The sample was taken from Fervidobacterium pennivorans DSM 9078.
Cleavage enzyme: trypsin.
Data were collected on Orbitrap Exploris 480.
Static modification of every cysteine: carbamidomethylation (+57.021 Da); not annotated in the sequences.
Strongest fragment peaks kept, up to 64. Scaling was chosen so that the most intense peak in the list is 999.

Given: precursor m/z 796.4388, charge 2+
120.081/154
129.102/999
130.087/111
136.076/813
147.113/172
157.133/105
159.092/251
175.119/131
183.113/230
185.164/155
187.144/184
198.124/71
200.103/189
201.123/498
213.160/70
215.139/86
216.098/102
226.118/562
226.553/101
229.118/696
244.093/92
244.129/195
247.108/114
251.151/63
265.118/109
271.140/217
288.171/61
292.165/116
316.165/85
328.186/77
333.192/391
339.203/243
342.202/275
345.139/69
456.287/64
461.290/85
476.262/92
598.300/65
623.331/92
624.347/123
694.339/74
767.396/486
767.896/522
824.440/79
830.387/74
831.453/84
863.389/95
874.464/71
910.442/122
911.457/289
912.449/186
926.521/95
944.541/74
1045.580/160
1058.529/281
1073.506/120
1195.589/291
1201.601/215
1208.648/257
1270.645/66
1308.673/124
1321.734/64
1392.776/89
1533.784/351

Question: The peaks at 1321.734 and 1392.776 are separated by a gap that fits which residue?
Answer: The observed gap, 71.042, agrees with the residue mass of alanine (A), 71.037.

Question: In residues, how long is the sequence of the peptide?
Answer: The peptide has 14 residues.

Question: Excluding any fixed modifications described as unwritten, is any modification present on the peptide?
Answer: None.

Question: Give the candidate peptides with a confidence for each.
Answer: AQAIYTIDELSVLR (99%)

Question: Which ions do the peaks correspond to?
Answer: Y immonium 136.076, y1 175.119, b2 200.103, b3 271.140, y7 831.453, y8-H2O 926.521, y8 944.541, y9 1045.580, y10 1208.648, y11 1321.734, y12 1392.776

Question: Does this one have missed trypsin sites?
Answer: No missed sites.

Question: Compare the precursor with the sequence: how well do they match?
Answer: The calculated m/z equals 796.4381; accordingly, the error equals +0.8 ppm.

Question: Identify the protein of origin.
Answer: Hydrogenase, Fe-only (Ferpe_0292, H9UA90), residues 523 to 536.